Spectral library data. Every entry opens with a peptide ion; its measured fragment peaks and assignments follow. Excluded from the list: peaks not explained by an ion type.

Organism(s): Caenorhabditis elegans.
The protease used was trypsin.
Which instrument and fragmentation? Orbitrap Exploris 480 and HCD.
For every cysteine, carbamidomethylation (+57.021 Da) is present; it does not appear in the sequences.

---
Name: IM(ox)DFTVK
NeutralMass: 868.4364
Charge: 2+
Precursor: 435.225
peaks:
  129.10: 100  # y(1)-H2O
  147.11: 61  # y(1)
  120.08: 59  # imm F
  756.35: 59  # y(6)
  609.32: 39  # y(5)
  130.09: 38  # y(1)-NH3
  692.36: 35  # y(6)-CH4SO
  403.22: 20  # precursor-CH4SO++
  197.13: 17  # b(2)-CH4SO
  261.12: 15  # b(2)
  246.18: 13  # y(2)
  494.30: 12  # y(4)
Estimated confidence: 0.98

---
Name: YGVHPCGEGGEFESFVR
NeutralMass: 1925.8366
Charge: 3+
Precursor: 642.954
peaks:
  120.08: 100  # imm F
  508.29: 68  # y(4)
  637.33: 68  # y(5)
  784.40: 53  # y(6)
  136.08: 49  # imm Y
  1143.44: 31  # b(11)
  175.12: 28  # y(1)
  1014.41: 18  # b(10)
  277.12: 17  # internal-EF
  457.22: 17  # b(4)
  900.36: 15  # b(8)
  187.07: 15  # internal-GE
  249.12: 14  # internal-EF-CO
  714.31: 12  # b(6)
  913.44: 11  # y(7)
  421.26: 10  # y(3)
  1027.49: 10  # y(9)
  244.09: 10  # internal-GEG
  274.19: 9  # y(2)
  257.16: 9  # y(2)-NH3
  479.20: 8  # b(9)++
  429.22: 7  # a(4)
Estimated confidence: 0.99

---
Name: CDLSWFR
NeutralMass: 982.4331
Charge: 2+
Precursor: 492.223
peaks:
  595.30: 100  # y(4)
  708.38: 79  # y(5)
  276.06: 73  # b(2)
  133.04: 42  # a(1)
  508.27: 42  # y(3)
  823.41: 38  # y(6)
  175.12: 32  # y(1)
  120.08: 24  # imm F
  322.19: 21  # y(2)
  305.16: 14  # y(2)-NH3
Estimated confidence: 0.99